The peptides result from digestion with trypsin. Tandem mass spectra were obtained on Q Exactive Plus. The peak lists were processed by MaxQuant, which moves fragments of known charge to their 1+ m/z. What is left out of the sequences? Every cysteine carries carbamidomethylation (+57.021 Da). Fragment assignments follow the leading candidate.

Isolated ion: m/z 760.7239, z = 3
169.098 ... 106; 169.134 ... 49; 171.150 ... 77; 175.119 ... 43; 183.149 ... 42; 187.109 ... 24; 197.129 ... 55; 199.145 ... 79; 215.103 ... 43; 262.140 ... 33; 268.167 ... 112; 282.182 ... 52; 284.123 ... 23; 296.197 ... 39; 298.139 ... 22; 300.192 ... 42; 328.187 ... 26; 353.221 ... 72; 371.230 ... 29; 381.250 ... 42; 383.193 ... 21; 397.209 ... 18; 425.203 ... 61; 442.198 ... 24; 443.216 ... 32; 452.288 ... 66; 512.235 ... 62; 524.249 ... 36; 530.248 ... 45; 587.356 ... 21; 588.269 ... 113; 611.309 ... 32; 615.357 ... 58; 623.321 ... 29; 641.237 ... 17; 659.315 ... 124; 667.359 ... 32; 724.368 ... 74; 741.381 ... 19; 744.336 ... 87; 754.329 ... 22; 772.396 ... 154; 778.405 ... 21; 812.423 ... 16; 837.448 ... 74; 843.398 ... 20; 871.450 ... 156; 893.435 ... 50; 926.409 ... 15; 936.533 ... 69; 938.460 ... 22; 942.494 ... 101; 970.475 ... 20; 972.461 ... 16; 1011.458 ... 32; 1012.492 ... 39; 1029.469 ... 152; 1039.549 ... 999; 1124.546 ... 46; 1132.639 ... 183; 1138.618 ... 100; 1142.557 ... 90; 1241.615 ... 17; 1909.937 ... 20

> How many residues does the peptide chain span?
Peptide length = 22 residues.

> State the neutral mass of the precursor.
The neutral mass is 2279.150 Da, from (m/z − 1.00728) × 3.

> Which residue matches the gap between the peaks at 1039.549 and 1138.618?
The gap comes to 99.069. The residue that fits is valine (V), residue mass 99.068.

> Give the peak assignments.
262.140 (y2), 425.203 (y3), 588.269 (y4), 772.396 (y6), 871.450 (y7), 942.494 (y8), 1039.549 (y9), 1138.618 (y10), 1909.937 (y18), 199.145 (b2), 300.192 (b3), 371.230 (b4), 741.381 (b8), 812.423 (b9), 972.461 (b10), 1029.469 (b11), 1142.557 (b12), 1241.615 (b13), 282.182 (b3-H2O), 353.221 (b4-H2O), 1011.458 (b11-H2O), 1124.546 (b12-H2O), 171.150 (a2), 169.098 (int. AP), 169.134 (int. VP-CO), 197.129 (int. VP), 268.167 (int. VPA), 381.250 (int. IVPA), 452.288 (int. PAVLA)

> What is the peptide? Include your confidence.
VVTAPTN[Deamidated]GACGIVPAVLAYYDK (probable, 95%)

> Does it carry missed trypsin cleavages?
There are none.